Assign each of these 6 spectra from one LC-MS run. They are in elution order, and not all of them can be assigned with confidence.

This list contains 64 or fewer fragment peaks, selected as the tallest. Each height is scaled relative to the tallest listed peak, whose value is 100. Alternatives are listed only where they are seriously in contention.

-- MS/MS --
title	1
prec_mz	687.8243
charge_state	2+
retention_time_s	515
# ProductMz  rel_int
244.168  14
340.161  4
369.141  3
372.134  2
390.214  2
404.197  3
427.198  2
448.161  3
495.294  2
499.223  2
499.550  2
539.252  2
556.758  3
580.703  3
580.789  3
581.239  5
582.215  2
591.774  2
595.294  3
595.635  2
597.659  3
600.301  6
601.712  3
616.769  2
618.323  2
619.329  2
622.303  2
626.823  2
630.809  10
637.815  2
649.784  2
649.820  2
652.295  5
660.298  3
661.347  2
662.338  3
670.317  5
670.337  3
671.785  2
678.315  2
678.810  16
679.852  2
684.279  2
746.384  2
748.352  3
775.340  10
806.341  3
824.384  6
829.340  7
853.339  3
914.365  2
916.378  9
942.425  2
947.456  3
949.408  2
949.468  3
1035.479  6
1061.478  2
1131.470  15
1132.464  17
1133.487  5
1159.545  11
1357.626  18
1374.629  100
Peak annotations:
244.168 y2
600.301 y6
824.384 y8
1159.545 y11
775.340 b7
1131.470 b11
670.317 y7-NH3
678.810 parent-H2O^2+
1374.629 parent
1132.464 b11 13C
Interpretation: SQSFTHSPSGDPK (confidence 90%)
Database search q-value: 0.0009 | Protein's organism: Homo sapiens | Order not fixed by the main ion series: S1-Q2, S3-T5, H6-S7, P8-D11, P12-K13

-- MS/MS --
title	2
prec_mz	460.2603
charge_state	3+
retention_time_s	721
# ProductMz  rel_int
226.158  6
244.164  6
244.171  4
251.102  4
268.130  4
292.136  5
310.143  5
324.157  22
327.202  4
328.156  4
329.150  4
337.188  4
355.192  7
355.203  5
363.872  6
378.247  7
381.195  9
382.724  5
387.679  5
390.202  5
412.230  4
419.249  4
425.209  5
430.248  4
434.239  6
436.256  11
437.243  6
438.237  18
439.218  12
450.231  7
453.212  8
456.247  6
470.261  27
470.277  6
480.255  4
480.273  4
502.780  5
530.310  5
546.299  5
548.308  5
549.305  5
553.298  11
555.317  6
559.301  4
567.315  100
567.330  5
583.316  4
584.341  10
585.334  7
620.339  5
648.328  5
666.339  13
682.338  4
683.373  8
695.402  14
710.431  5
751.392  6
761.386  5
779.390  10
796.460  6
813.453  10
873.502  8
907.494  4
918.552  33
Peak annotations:
244.164 y2
470.261 y4
567.315 y5
695.402 y6
796.460 y7
583.316 b5
355.192 y3-H2O
549.305 y5-H2O
907.494 y8-H2O
502.780 y9-H2O^2+
436.256 b4-H2O
437.243 b4-NH3
666.339 b6-H2O
559.301 b10-H2O^2+
555.317 a5
324.157 internal-PPE
327.202 internal-TKP
456.247 internal-KPET
553.298 internal-PETKP
Interpretation: EVKPETKPPEPK (confidence 90%)
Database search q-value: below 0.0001 | Protein's organism: Homo sapiens | Order not fixed by the main ion series: E1-E5, P9-E10, P11-K12

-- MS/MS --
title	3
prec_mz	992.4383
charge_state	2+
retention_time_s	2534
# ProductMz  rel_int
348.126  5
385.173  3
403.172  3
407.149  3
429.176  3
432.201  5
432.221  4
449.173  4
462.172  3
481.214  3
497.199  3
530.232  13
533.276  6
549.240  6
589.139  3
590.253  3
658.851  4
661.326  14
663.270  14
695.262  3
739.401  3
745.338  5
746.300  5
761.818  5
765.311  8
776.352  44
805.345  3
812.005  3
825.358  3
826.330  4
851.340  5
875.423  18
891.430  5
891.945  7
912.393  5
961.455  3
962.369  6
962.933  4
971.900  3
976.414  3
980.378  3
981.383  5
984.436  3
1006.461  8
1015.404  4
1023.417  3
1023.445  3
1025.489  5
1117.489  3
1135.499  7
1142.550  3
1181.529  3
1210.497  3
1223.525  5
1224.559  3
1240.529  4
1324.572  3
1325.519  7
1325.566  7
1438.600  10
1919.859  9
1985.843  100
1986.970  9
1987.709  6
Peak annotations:
432.221 y3
1023.445 y8
805.345 b7
961.455 b9
1142.550 b11-H2O
Interpretation: LLC[Propionamide]GM[Oxidation]EAGVQASC[Propionamide]MQER (confidence 60%); else another sequence or form (confidence 40%)

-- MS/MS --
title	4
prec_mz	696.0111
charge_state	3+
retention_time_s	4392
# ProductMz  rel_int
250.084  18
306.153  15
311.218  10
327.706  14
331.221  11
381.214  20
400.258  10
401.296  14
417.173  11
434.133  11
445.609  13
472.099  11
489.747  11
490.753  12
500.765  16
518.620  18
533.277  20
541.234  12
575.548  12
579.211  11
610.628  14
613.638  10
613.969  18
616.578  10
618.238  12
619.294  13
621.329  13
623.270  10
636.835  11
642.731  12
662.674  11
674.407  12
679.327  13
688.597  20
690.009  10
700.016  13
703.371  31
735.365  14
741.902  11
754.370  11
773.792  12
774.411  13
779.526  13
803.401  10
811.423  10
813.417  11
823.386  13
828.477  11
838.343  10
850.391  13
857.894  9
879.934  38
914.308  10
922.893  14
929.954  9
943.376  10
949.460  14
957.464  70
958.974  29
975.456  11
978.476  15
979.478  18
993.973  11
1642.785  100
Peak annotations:
735.365 y6
850.391 y7
978.476 y8
489.747 y8^2+
1642.785 y13
957.464 y16^2+
690.009 parent-H2O^3+
979.478 y8 13C
Interpretation: TAGTIC[Propionamide]LETFKDFPQMGR (confidence 90%)
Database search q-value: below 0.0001 | Order not fixed by the main ion series: T1-A2, G3-I5, C6-F10, F13-R18

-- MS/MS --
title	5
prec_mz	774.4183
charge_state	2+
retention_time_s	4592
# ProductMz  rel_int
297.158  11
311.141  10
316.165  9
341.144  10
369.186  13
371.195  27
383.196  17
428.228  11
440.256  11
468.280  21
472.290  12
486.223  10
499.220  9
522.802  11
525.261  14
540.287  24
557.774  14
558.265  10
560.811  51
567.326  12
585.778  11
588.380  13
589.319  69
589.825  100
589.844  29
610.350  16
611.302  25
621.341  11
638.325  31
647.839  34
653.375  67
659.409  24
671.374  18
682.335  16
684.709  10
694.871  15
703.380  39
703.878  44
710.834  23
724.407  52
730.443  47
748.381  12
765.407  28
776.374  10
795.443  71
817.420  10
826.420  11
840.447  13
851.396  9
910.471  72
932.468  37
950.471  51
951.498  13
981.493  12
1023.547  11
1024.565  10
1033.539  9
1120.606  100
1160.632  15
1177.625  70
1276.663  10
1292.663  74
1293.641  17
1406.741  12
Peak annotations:
540.287 y4
653.375 y5
724.407 y6
795.443 y7
910.471 y8
1023.547 y9
1120.606 y10
560.811 y10^2+
1177.625 y11
589.319 y11^2+
1292.663 y12
703.380 y13^2+
371.195 b4
525.261 b6
638.325 y12-NH3^2+
694.871 y13-NH3^2+
765.407 parent-H2O^2+
589.825 y11^2+ 13C
703.878 y13^2+ 13C
Interpretation: AALDGPLDAALDHLR (confidence 99%)
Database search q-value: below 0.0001 | Protein's organism: Homo sapiens | Order not fixed by the main ion series: D12-R15

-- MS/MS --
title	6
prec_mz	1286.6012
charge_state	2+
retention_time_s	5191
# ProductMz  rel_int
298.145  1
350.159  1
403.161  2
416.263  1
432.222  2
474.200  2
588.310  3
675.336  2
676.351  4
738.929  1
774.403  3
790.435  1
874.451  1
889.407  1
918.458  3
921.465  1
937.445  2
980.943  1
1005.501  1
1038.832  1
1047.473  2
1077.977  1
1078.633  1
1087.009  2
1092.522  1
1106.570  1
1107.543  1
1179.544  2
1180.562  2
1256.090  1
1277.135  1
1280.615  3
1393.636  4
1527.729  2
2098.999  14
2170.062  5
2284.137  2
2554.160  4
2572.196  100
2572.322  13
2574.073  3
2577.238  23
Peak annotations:
432.222 y4
588.310 y6
675.336 y7
774.403 y8
918.458 y10
1005.501 y11
1092.522 y12
1179.544 y13
2098.999 y21
2170.062 y22
403.161 b3
474.200 b4
1393.636 b12
2572.196 parent
Interpretation: DC[Propionamide]LAPSTLC[Propionamide]SFISSSSGVSGVGAER (confidence 90%)
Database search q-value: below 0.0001 | Protein's organism: Homo sapiens | Order not fixed by the main ion series: D1-L3, P5-I12, S16-G17, G20-V21, G22-R25

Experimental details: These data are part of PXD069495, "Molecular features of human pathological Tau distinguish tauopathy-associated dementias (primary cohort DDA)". Organism of origin: Homo sapiens. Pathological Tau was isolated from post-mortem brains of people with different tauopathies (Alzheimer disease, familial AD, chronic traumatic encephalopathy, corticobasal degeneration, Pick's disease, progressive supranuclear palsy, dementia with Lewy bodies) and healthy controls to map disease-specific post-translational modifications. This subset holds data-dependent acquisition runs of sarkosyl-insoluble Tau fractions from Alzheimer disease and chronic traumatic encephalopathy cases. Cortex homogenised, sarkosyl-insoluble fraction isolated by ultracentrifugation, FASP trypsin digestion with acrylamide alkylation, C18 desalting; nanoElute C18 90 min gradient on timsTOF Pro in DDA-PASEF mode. The digestion used trypsin. Spectra were acquired on timsTOF Pro.